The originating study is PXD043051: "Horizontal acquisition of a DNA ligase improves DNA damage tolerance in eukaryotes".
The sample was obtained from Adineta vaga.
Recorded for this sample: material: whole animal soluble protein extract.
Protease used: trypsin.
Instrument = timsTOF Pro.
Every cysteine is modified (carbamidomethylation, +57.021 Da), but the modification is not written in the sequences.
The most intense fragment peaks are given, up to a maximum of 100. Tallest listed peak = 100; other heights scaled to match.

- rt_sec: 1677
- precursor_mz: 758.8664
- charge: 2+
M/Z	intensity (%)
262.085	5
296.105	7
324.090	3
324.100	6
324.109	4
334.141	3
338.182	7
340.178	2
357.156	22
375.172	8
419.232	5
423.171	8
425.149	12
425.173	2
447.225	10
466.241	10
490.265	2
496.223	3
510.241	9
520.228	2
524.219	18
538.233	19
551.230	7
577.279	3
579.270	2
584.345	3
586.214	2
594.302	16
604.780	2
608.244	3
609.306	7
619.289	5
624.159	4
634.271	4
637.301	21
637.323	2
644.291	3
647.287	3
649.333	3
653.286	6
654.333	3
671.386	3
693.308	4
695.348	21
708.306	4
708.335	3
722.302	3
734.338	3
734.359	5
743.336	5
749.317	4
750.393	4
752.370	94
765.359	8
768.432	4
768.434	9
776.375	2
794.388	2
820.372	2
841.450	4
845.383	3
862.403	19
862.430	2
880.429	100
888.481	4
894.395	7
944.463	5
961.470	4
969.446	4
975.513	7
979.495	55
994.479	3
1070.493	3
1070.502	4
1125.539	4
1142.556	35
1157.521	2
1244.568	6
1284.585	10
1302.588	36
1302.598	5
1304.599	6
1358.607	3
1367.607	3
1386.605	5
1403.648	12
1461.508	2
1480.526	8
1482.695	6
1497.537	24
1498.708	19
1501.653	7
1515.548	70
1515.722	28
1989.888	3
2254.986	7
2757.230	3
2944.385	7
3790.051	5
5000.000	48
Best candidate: LTCYVQGTQQYR
ID confidence: secure, 99%
Chemical formula: C65H101N19O21S
Calculated mass: 1515.7140 Da
Explained intensity: 55%
Backbone bonds with an ion: 10 of 11
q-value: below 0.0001
Measured neutral mass: 1515.718 Da
Stretches of unproven order: Y11-R12
Ion assignments: 338.182 is y2 | 466.241 is y3 | 594.302 is y4 | 695.348 is y5 | 752.370 is y6 | 880.429 is y7 | 979.495 is y8 | 1142.556 is y9 | 1302.588 is y10 | 1403.648 is y11 | 375.172 is b3 | 538.233 is b4 | 637.301 is b5 | 765.359 is b6 | 734.359 is y6-H2O | 1125.539 is y9-NH3 | 1284.585 is y10-H2O | 1386.605 is y11-NH3 | 357.156 is b3-H2O | 520.228 is b4-H2O | 619.289 is b5-H2O | 510.241 is a4 | 609.306 is a5 | 262.085 is internal TC | 296.105 is internal CY-CO | 324.100 is internal CY | 423.171 is internal CYV | 425.149 is internal TCY | 524.219 is internal TCYV | 551.230 is internal CYVQ